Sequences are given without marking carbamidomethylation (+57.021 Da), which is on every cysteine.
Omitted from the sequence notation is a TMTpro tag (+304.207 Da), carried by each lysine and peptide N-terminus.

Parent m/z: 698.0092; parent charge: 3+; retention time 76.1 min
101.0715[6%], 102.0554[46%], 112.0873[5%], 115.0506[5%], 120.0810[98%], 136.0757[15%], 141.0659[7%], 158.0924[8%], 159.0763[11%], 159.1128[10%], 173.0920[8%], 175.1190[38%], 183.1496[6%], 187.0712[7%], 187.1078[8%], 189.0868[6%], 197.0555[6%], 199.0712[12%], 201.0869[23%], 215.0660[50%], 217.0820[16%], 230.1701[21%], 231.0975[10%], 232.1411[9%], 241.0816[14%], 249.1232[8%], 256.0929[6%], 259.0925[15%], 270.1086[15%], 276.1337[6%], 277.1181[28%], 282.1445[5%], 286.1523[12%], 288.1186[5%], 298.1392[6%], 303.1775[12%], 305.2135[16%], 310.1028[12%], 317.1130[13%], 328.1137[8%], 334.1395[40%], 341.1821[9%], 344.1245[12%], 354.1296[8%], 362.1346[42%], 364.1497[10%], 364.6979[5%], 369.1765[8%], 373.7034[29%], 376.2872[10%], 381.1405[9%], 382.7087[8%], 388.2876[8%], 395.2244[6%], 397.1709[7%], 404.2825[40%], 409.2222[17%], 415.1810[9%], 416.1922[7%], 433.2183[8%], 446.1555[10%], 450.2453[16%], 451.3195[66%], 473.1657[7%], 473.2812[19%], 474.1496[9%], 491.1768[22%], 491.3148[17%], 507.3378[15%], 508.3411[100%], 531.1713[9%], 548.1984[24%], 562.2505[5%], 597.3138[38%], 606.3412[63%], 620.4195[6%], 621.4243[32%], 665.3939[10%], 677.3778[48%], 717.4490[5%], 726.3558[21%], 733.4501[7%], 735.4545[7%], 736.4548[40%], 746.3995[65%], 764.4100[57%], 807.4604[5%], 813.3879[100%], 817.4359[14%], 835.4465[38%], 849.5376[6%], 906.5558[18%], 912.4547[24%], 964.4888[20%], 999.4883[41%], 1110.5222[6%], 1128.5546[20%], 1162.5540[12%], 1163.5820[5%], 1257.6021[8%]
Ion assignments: {"813.3879": "y(6)", "120.0810": "imm(F)", "746.3995": "b(5)-18", "606.3412": "b(3)", "764.4100": "b(5)", "677.3778": "b(4)", "102.0554": "imm(E)", "999.4883": "y(8)", "404.2825": "b(1)", "175.1190": "y(1)", "835.4465": "b(6)", "597.3138": "y(4)", "277.1181": "EF internal", "912.4547": "y(7)", "201.0869": "AE internal", "726.3558": "y(5)", "964.4888": "b(7)", "491.3148": "b(2)", "450.2453": "y(3)", "217.0820": "ES internal", "305.2135": "tag ion", "270.1086": "SAE-18 internal", "259.0925": "EE internal", "817.4359": "b(6)-18", "241.0816": "EE-18 internal", "286.1523": "y(2)-17", "199.0712": "ES-18 internal", "303.1775": "y(2)", "1162.5540": "b(9)-18", "159.0763": "AS internal", "364.1497": "SEF internal", "159.1128": "SV-28 internal", "231.0975": "EE-28 internal", "376.2872": "a(1)", "249.1232": "EF-28 internal", "173.0920": "AE-28 internal", "187.1078": "SV internal", "433.2183": "y(3)-17", "158.0924": "y(1)-17", "187.0712": "DA internal", "141.0659": "AS-18 internal", "189.0868": "ES-28 internal", "1110.5222": "y(9)-18", "276.1337": "FQ internal", "101.0715": "imm(Q)", "288.1186": "SAE internal", "112.0873": "imm(R-17)"}
Possible sequences:
- VSDASAEESVSEFFQR [firm, 99%]
PTMs: only the fixed ones | Molecular formula: C84[13C]7H139N21[15N]2O33 | Monoisotopic mass: 2091.0081 Da | Precursor error: -1.1 ppm | Intensity explained: 57% | Order taken from the database: none

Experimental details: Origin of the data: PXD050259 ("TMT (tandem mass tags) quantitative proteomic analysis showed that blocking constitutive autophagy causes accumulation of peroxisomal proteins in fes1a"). The sample comes from Arabidopsis thaliana. Conditions of this sample: material: seedlings; medium: MS solid medium. Digested with trypsin. Fragmentation was carried out by HCD, with Q Exactive HF as the instrument.